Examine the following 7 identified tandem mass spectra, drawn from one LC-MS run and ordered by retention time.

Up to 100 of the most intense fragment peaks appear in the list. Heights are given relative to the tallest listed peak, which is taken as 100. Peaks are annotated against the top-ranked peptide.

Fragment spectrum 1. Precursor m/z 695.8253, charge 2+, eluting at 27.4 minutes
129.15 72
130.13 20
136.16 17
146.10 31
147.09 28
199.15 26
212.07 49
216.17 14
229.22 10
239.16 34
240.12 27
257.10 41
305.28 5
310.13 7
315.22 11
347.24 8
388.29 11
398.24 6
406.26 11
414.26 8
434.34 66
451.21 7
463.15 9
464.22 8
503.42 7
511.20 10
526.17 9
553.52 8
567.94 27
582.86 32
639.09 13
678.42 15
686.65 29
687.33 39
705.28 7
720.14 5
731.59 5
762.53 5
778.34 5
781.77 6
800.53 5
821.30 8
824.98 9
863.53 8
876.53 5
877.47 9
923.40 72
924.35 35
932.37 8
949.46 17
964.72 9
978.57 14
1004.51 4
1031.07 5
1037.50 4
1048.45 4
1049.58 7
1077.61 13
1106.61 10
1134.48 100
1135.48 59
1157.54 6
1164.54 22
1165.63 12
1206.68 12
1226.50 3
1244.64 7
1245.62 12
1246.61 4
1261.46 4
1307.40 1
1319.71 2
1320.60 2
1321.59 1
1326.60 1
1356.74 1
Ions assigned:
| m/z | ion |
|---|---|
| 129.15 | y1-H2O |
| 136.16 | imm. Y |
| 147.09 | y1 |
| 229.22 | a2 |
| 239.16 | b2-H2O |
| 257.10 | b2 |
| 310.13 | y2 |
| 451.21 | b4-NH3 |
| 526.17 | y4 |
| 567.94 | y10 2+ |
| 686.65 | precursor-H2O 2+ |
| 923.40 | y8 |
| 924.35 | y8 13C |
| 978.57 | b9 |
| 1037.50 | y9 |
| 1134.48 | y10 |
| 1135.48 | y10 13C |
| 1226.50 | b11-H2O |
| 1245.62 | y11-NH3 |
| 1246.61 | y11-NH3 13C |
Candidates:
* QQPNPGNELCYK, fairly high, 90%

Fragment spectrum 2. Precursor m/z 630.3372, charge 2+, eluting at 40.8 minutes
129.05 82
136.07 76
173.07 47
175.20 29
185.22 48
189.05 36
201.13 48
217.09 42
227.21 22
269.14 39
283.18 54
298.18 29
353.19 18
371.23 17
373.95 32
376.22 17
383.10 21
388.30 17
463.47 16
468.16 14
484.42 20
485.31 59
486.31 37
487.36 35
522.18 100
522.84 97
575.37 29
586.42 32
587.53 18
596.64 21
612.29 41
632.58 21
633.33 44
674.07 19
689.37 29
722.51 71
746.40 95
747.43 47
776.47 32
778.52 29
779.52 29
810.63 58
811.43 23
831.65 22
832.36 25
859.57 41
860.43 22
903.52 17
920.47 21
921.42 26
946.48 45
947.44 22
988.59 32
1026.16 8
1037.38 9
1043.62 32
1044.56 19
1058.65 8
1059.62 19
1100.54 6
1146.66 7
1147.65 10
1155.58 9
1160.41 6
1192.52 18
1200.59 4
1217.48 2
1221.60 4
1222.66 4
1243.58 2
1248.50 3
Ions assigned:
| m/z | ion |
|---|---|
| 129.05 | y1-H2O |
| 189.05 | a2 |
| 217.09 | b2 |
| 373.95 | y7 2+ |
| 376.22 | y4 |
| 383.10 | b4-H2O |
| 633.33 | y6 |
| 746.40 | y7 |
| 747.43 | y7 13C |
| 859.57 | y8 |
| 860.43 | y8 13C |
| 946.48 | y9 |
| 947.44 | y9 13C |
| 1043.62 | y10 |
| 1044.56 | y10 13C |
| 1146.66 | y11 |
Candidates:
* LCPSLIQESAAK, fairly high, 90%

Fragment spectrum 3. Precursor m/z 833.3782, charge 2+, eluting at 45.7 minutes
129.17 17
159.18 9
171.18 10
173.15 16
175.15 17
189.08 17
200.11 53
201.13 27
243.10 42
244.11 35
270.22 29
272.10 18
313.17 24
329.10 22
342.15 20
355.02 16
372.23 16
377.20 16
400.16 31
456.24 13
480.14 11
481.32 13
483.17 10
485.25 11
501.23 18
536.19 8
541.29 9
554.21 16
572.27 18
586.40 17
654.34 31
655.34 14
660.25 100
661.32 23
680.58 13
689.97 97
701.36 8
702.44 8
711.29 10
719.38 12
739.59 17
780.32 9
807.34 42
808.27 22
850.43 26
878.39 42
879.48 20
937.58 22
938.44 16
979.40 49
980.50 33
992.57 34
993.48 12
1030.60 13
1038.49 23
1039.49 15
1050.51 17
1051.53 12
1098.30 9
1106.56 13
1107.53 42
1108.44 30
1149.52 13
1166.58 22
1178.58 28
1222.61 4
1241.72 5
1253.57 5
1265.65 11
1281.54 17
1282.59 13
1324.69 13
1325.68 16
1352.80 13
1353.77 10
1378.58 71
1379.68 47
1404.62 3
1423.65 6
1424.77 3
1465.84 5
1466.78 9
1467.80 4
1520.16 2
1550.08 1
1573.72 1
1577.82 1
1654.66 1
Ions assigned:
| m/z | ion |
|---|---|
| 171.18 | b2-H2O |
| 175.15 | y1 |
| 189.08 | b2 |
| 270.22 | b3-H2O |
| 272.10 | y2-H2O |
| 377.20 | y3 |
| 481.32 | y9-H2O 2+ |
| 541.29 | b6-H2O |
| 554.21 | y11 2+ |
| 660.25 | y6 |
| 661.32 | y6 13C |
| 689.97 | y14 2+ |
| 739.59 | y15 2+ |
| 807.34 | y7 |
| 808.27 | y7 13C |
| 878.39 | y8 |
| 879.48 | y8 13C |
| 979.40 | y9 |
| 980.50 | y9 13C |
| 1050.51 | y10 |
| 1051.53 | y10 13C |
| 1107.53 | y11 |
| 1108.44 | y11 13C |
| 1178.58 | y12 |
| 1281.54 | y13 |
| 1282.59 | y13 13C |
| 1378.58 | y14 |
| 1379.68 | y14 13C |
Candidates:
* TSVPCAGATAFPADSDR, fairly high, 90%

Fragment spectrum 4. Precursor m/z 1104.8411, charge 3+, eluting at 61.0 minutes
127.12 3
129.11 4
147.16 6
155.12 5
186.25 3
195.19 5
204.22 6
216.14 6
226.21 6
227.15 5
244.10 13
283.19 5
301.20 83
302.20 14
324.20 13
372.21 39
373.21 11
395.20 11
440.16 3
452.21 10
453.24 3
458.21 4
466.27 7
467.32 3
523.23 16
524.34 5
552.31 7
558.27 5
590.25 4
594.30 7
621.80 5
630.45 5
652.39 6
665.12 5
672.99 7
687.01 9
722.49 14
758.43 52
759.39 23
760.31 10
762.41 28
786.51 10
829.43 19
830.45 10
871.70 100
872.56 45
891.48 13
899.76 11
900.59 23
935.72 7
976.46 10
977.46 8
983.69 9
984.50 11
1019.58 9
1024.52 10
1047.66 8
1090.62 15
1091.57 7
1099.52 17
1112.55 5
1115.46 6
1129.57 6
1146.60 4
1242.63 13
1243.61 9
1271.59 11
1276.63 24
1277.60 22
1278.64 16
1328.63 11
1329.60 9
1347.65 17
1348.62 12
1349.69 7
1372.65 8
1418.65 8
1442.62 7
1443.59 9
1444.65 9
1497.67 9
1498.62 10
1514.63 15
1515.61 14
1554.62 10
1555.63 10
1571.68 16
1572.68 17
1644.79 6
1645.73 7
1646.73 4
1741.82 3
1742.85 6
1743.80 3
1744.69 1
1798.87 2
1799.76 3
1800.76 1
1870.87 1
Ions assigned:
| m/z | ion |
|---|---|
| 129.11 | y1-H2O |
| 147.16 | y1 |
| 204.22 | y2 |
| 216.14 | a2 |
| 244.10 | b2 |
| 283.19 | y3-H2O |
| 301.20 | y3 |
| 324.20 | b3-NH3 |
| 372.21 | y4 |
| 373.21 | y4 13C |
| 630.45 | b12 2+ |
| 687.01 | b13 2+ |
| 722.49 | b14 2+ |
| 758.43 | y8 |
| 759.39 | y8 13C |
| 786.51 | b16 2+ |
| 829.43 | y9 |
| 830.45 | y9 13C |
| 871.70 | y18 2+ |
| 935.72 | y20 2+ |
| 976.46 | y10 |
| 977.46 | y10 13C |
| 983.69 | b20 2+ |
| 1090.62 | y11 |
| 1091.57 | y11 13C |
| 1099.52 | y24 2+ |
| 1115.46 | b10 |
| 1242.63 | b25 2+ |
| 1276.63 | y13 |
| 1277.60 | y13 13C |
| 1347.65 | y14 |
| 1348.62 | y14 13C |
| 1372.65 | b13 |
| 1418.65 | y15 |
| 1443.59 | b14 |
| 1444.65 | b14 13C |
| 1497.67 | b15-NH3 or b31-H2O 2+ |
| 1514.63 | b15 |
| 1515.61 | b15 13C |
| 1571.68 | b16 |
| 1572.68 | b16 13C |
| 1644.79 | y17 |
| 1645.73 | y17 13C |
| 1741.82 | y18 |
| 1798.87 | y19 |
Candidates:
* QDPGTDRTEDSGLAAGPPEAAGENFAPCSVAPGK, fairly high, 90%

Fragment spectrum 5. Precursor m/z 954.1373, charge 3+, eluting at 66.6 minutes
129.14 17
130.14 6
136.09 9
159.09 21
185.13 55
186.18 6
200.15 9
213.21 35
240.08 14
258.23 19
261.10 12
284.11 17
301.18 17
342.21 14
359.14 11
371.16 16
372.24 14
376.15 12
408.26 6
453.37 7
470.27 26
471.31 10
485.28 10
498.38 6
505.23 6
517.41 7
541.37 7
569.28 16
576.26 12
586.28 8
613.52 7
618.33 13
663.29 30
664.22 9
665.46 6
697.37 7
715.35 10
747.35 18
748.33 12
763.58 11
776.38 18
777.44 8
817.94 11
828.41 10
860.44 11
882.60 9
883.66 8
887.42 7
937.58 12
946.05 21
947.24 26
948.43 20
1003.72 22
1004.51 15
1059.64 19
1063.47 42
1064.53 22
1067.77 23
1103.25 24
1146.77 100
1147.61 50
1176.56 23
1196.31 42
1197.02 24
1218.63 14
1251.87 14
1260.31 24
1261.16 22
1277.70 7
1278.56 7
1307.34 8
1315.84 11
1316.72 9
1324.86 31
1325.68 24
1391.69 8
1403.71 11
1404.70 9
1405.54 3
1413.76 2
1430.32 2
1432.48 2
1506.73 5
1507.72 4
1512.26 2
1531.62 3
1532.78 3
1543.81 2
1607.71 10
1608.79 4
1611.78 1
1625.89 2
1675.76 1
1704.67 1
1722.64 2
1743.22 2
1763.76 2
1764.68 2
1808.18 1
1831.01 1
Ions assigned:
| m/z | ion |
|---|---|
| 185.13 | a2 |
| 213.21 | b2 |
| 342.21 | b3 |
| 359.14 | y3-NH3 |
| 376.15 | y3 |
| 453.37 | b4-NH3 |
| 470.27 | b4 |
| 471.31 | b4 13C |
| 505.23 | y4 |
| 541.37 | a5 |
| 569.28 | b5 |
| 618.33 | y5 |
| 747.35 | y6 |
| 817.94 | y14 2+ |
| 860.44 | y7 |
| 882.60 | y15 2+ |
| 947.24 | y16 2+ |
| 1003.72 | y17 2+ |
| 1067.77 | y18 2+ |
| 1103.25 | y19 2+ |
| 1146.77 | y20 2+ |
| 1196.31 | y21 2+ |
| 1218.63 | y10 |
| 1260.31 | y22 2+ |
| 1315.84 | y23-H2O 2+ |
| 1324.86 | y23 2+ |
| 1403.71 | y12 |
| 1404.70 | y12 13C |
| 1531.62 | y13 |
| 1532.78 | y13 13C |
| 1763.76 | y15 |
| 1764.68 | y15 13C |
Candidates:
* VLEQVSAQLEECKGQTEQLELENSR, fairly high, 90%

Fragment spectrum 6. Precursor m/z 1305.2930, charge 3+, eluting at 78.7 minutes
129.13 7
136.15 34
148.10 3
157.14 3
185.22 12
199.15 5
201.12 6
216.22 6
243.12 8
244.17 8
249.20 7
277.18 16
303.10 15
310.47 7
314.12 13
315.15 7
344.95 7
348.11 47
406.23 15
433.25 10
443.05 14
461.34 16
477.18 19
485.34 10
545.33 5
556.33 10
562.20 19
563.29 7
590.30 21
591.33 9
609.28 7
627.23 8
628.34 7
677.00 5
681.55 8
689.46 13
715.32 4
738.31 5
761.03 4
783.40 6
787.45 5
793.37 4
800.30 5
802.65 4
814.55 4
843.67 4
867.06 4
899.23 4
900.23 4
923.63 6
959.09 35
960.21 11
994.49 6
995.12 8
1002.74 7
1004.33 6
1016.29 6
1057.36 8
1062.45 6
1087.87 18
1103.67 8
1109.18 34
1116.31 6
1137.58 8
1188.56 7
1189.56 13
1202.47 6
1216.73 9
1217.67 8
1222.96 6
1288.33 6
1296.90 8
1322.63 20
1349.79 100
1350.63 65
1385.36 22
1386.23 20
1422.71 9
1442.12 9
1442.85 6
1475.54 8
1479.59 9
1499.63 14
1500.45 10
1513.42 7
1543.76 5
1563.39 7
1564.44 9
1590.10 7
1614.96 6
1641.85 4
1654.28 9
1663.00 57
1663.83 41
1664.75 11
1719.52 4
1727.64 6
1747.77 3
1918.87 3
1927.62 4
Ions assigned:
| m/z | ion |
|---|---|
| 136.15 | imm. Y |
| 185.22 | b2 |
| 303.10 | y2 |
| 348.11 | b3 |
| 433.25 | a4 |
| 461.34 | b4 |
| 590.30 | y5 or b5 |
| 689.46 | y6 |
| 787.45 | y7-NH3 |
| 867.06 | y15 2+ |
| 959.09 | y17 2+ |
| 994.49 | y18 2+ |
| 1087.87 | y20 2+ |
| 1109.18 | y31 3+ |
| 1189.56 | y33 3+ |
| 1216.73 | b11 |
| 1217.67 | b11 13C |
| 1349.79 | y25 2+ |
| 1385.36 | y26 2+ |
| 1442.12 | y27 2+ |
| 1475.54 | y13 |
| 1499.63 | y28 2+ or b28 2+ |
| 1641.85 | b15 |
| 1663.00 | y31 2+ or b31 2+ |
| 1727.64 | y32 2+ |
Candidates:
* ALYLEPTEDLAPAQEVGEAPSQEDERSALDVASEQR, high, 99%
PTMs: none; Matched intensity: 44%; Bond coverage: 15 of 35; Residues the ladder does not order: A1-L2, P6-D9, P12-E15, G17-E18, P20-S21, Q22-E23, D24-D30, V31-E34, Q35-R36

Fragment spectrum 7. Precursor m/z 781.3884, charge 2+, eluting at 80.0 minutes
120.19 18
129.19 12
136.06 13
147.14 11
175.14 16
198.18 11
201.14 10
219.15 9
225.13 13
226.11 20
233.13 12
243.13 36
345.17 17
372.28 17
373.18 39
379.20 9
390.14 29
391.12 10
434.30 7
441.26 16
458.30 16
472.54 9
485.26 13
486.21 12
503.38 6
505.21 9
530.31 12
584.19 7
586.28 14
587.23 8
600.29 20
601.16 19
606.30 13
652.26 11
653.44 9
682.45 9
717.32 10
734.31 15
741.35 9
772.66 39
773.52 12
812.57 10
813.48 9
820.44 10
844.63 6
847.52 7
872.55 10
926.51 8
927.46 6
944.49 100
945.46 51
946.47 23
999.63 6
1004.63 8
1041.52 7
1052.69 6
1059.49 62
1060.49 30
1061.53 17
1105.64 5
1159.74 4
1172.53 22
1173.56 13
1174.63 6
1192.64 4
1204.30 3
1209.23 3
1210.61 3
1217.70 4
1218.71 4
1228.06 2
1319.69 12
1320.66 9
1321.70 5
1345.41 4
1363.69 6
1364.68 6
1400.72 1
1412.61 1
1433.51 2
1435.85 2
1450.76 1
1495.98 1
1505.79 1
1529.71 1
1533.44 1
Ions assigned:
| m/z | ion |
|---|---|
| 120.19 | imm. F |
| 147.14 | y1 |
| 225.13 | b2-H2O |
| 226.11 | b2-NH3 |
| 243.13 | b2 |
| 372.28 | b3-H2O |
| 373.18 | b3-NH3 |
| 379.20 | y3 |
| 390.14 | b3 |
| 391.12 | b3 13C |
| 485.26 | b4-H2O |
| 503.38 | b4 |
| 530.31 | y9 2+ |
| 600.29 | b5-H2O |
| 606.30 | y5 |
| 717.32 | y6-NH3 or y12 2+ |
| 734.31 | y6 |
| 772.66 | precursor-H2O 2+ |
| 847.52 | y7 |
| 926.51 | y8-H2O |
| 944.49 | y8 |
| 945.46 | y8 13C |
| 1041.52 | y9-H2O |
| 1059.49 | y9 |
| 1060.49 | y9 13C |
| 1172.53 | y10 |
| 1173.56 | y10 13C |
| 1319.69 | y11 |
| 1320.66 | y11 13C |
Candidates:
* QNFIDPLQNLCEK, fairly high, 90%

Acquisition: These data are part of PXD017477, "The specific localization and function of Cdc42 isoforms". The sample analysed here came from Homo sapiens. Sample conditions: strain: HEK; material: cell lysate; extract: GFP-Trap immunoprecipitation, on-bead trypsin/LysC digest; time: 2 days after transfection. Cleavage enzyme: trypsin. Which instrument and fragmentation? Orbitrap Fusion and HCD. Fragments were measured at unit resolution, so match them within 0.5 m/z.